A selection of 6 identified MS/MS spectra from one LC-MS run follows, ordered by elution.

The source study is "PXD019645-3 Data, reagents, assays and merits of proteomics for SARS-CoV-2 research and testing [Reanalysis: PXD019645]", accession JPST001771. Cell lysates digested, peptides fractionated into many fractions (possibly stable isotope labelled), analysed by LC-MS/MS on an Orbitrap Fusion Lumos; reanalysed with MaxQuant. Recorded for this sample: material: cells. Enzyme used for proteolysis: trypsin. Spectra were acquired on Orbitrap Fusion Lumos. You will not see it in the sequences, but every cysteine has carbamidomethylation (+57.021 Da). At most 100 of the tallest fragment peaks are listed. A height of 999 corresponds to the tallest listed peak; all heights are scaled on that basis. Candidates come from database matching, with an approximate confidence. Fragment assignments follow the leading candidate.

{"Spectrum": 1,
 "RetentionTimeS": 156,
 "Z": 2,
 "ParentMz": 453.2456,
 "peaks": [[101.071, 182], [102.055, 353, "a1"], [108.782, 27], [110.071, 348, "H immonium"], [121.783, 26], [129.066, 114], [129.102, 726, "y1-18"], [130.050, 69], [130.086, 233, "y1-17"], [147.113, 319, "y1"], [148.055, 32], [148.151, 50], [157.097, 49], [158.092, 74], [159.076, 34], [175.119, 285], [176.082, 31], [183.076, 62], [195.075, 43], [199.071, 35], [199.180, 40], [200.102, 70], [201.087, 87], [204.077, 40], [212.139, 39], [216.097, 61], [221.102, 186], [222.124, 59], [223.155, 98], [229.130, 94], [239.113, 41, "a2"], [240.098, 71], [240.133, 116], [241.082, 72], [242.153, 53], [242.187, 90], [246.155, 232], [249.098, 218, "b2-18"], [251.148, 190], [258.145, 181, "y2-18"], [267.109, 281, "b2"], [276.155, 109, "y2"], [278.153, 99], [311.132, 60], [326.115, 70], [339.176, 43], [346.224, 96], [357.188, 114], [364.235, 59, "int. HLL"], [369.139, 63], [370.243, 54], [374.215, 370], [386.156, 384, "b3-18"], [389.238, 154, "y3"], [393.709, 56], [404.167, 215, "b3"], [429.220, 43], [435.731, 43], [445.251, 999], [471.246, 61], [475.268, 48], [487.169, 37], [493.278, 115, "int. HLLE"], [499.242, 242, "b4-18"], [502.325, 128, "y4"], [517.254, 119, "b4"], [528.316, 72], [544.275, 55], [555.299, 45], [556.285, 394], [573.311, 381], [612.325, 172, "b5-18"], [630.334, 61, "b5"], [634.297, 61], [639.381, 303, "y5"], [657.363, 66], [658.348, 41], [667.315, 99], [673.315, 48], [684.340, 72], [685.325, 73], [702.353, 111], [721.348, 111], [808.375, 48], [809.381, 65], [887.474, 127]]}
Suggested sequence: EHHLLEK [almost certain]
Monoisotopic mass: 904.4767 Da
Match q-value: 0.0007

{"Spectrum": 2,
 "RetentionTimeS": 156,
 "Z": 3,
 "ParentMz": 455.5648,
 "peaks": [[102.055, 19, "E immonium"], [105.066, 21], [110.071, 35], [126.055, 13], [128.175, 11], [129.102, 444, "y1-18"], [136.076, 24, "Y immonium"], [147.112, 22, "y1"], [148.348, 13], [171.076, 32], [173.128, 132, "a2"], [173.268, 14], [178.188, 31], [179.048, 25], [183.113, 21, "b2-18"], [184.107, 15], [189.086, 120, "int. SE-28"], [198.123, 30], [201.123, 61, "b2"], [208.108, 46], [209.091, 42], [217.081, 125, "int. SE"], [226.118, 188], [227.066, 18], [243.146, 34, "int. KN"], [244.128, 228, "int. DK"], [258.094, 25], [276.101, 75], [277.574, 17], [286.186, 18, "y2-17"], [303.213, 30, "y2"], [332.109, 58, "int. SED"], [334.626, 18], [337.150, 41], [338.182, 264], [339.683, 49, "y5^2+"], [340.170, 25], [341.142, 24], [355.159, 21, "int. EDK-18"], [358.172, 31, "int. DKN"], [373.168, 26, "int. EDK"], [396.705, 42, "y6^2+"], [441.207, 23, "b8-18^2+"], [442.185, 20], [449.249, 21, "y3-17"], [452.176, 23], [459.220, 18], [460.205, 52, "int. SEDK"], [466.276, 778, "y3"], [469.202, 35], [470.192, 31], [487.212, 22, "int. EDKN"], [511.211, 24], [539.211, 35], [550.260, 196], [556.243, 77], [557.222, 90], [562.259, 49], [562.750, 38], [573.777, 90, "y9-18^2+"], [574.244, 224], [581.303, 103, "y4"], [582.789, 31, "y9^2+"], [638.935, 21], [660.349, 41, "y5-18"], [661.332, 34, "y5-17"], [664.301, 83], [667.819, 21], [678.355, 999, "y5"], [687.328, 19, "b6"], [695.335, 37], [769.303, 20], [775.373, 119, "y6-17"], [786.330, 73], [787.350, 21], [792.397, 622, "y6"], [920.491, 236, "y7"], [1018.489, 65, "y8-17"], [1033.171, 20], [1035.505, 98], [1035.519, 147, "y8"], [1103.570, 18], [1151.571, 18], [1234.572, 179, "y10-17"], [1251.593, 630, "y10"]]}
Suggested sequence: ISEDKNPDYRK [almost certain]
Monoisotopic mass: 1363.6732 Da
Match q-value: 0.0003

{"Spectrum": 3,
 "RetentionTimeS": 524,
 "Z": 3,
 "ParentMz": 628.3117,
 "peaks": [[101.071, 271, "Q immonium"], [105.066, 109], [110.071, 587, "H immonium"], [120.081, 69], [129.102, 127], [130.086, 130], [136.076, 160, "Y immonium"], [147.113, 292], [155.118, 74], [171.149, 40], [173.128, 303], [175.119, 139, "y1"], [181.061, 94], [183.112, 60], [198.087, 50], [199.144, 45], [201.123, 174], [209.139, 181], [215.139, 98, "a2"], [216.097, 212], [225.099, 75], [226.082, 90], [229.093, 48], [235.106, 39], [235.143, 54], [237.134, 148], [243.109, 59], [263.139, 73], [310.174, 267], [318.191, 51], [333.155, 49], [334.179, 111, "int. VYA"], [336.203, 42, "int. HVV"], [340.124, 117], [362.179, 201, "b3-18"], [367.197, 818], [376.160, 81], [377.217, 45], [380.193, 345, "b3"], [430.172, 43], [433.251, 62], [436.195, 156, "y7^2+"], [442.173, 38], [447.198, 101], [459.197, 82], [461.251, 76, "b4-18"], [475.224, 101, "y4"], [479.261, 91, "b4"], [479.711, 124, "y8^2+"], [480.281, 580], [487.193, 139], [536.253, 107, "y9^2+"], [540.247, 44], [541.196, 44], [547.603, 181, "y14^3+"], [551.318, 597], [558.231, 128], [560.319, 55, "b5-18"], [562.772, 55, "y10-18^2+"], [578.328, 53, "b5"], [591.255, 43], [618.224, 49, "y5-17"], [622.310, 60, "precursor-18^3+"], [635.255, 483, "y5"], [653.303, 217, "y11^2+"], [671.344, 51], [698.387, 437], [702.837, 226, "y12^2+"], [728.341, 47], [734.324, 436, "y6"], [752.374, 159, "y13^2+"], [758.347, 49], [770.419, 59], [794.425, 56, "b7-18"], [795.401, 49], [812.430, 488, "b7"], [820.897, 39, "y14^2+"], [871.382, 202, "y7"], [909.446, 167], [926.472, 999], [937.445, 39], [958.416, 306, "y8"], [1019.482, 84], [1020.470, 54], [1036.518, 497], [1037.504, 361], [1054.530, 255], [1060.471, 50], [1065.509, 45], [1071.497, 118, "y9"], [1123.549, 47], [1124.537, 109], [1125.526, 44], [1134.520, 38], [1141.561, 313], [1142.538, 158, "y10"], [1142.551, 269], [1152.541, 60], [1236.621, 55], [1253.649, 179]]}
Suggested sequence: ELHVVYALSHVCGQDR [almost certain]
Monoisotopic mass: 1881.9156 Da
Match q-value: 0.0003

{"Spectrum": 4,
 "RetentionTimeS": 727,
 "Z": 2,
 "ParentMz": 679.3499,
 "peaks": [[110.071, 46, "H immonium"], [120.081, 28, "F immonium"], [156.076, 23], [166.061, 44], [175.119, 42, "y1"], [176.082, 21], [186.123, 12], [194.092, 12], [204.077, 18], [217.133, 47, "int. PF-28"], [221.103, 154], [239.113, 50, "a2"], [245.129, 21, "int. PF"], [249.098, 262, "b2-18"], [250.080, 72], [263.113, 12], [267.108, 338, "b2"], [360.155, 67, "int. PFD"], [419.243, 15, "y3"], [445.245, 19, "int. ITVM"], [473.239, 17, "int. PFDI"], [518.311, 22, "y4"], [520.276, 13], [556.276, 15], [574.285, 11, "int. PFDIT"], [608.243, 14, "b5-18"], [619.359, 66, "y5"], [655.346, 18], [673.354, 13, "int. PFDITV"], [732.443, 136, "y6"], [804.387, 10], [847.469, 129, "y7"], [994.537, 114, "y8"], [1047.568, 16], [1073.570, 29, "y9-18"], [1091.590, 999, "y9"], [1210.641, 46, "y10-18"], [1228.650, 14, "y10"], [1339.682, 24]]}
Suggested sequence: EHPFDITVMIR [almost certain]
Monoisotopic mass: 1356.6860 Da
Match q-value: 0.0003

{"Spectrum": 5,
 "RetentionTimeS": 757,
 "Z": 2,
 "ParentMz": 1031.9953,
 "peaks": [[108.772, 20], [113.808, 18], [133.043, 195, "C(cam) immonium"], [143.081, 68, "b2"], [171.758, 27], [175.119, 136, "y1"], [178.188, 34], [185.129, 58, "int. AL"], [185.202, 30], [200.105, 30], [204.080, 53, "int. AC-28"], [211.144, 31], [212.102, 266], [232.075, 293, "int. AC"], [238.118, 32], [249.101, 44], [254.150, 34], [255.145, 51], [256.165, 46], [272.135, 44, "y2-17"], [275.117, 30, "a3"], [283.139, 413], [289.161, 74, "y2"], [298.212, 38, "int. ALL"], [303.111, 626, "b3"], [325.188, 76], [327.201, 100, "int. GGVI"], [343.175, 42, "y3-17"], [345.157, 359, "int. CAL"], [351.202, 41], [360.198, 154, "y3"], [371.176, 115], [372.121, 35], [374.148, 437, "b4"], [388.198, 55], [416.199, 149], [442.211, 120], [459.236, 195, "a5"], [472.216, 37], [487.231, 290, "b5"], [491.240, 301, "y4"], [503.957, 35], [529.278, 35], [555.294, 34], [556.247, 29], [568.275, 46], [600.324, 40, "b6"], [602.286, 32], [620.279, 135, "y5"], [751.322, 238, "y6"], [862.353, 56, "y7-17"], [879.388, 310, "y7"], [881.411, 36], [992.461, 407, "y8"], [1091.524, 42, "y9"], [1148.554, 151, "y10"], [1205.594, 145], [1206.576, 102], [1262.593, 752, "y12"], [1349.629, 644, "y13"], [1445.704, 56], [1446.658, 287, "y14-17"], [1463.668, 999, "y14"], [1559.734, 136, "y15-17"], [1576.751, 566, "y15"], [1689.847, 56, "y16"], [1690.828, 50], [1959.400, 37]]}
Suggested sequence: AACALLNSGGGVIQMEMANR [almost certain]
Monoisotopic mass: 2061.9758 Da
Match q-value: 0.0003

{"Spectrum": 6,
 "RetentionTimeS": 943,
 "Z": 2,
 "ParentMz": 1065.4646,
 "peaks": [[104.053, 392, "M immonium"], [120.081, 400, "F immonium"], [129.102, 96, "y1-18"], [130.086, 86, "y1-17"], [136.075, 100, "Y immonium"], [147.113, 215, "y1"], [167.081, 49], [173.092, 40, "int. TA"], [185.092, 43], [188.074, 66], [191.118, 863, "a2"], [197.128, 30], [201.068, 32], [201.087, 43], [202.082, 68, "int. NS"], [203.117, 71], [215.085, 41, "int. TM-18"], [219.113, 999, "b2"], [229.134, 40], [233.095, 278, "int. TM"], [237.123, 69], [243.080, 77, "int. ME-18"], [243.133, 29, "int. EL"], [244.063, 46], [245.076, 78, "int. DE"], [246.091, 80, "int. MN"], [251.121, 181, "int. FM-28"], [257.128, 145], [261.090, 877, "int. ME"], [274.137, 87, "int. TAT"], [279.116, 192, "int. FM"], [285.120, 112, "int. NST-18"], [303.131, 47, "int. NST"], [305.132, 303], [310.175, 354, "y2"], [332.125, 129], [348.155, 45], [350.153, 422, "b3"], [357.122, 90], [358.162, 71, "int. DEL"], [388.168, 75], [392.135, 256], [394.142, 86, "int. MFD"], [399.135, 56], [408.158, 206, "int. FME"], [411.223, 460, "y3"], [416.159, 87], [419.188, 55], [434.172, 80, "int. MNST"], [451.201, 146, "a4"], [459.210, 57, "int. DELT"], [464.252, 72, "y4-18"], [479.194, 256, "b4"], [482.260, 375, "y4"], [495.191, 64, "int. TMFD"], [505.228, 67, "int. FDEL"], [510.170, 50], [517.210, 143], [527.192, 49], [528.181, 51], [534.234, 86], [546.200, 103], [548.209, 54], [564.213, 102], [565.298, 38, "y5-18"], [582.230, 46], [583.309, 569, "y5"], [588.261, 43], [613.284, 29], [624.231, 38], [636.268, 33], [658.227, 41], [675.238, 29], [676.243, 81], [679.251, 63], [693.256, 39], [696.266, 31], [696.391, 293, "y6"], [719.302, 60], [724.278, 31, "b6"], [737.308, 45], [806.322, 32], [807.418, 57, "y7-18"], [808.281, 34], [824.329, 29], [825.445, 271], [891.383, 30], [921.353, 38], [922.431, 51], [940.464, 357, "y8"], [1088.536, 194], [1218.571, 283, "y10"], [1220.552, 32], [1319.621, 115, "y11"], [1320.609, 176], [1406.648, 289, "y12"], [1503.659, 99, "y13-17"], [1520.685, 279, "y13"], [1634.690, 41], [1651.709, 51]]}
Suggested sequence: AFMEMNSTMFDELTATYK [almost certain]
Monoisotopic mass: 2128.9156 Da
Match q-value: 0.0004